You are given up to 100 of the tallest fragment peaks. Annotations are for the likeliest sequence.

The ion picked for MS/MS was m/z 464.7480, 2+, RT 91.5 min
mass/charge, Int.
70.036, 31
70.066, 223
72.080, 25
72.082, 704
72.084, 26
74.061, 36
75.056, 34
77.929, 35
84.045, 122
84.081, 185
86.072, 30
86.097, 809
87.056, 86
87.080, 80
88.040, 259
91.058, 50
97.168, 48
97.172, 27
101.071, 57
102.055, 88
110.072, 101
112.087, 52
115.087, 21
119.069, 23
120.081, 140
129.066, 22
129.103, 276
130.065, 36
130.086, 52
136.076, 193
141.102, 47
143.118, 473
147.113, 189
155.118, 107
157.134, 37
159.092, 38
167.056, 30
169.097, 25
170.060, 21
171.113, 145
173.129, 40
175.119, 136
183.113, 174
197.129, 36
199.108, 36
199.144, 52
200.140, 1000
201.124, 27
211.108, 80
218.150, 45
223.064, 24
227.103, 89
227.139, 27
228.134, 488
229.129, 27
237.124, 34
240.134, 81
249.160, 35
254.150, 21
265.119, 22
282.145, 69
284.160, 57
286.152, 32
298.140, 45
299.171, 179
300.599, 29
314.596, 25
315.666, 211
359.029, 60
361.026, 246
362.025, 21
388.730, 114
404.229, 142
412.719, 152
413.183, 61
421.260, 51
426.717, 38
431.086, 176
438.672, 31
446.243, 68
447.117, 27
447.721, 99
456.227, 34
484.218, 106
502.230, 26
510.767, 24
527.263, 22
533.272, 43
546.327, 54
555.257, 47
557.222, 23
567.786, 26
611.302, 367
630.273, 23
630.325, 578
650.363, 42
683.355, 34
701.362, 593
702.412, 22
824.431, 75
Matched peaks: immonium P = 70.07, immonium E-H2O = 84.05, immonium K-NH3 = 84.08, immonium L/I = 86.10, a1 = 87.06, immonium E = 102.06, y1-H2O = 129.10, y1-NH3 = 130.09, internal AP-CO = 141.10, y1 = 147.11, immonium W = 159.09, internal AP = 169.10, internal PE-CO = 199.11, a2 = 200.14, y2-NH3 = 201.12, b2-NH3 = 211.11, y2 = 218.15, internal PE = 227.10, b2 = 228.13, b3-NH3 = 282.15, internal APE = 298.14, b3 = 299.17, y5²⁺ = 315.67, y3 = 404.23, internal PEW = 413.18, internal APEW = 484.22, y4 = 533.27, y5 = 630.33, y6-H2O = 683.36, y6 = 701.36
Call: NLAPEWAK (0.99)
Modifications: none
Molecular formula: C43H65N11O12
Calculated monoisotopic mass: 927.4814 Da
Matched intensity: 52%
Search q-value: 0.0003

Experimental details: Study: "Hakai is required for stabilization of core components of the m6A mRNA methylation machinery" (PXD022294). Sample from Drosophila melanogaster. Experimental condition: strain: S2R+; material: cells; genotype: control knockdown (lacZ dsRNA). Digest: trypsin. Acquired on Q Exactive Plus with HCD.